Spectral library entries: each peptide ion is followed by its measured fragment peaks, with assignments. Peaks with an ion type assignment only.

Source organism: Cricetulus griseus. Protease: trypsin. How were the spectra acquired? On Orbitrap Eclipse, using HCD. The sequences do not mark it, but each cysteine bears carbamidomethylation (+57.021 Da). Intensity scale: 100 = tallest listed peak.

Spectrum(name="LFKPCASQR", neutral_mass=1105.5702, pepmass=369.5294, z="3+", ions={120.080: (32, "immonium F"), 158.092: (12, "y1-NH3"), 175.119: (100, "y1"), 359.667: (33, "y6(2+)"), 423.715: (22, "y7(2+)"), 497.252: (10, "y8(2+)"), 718.327: (81, "y6")})
Conf.: 98%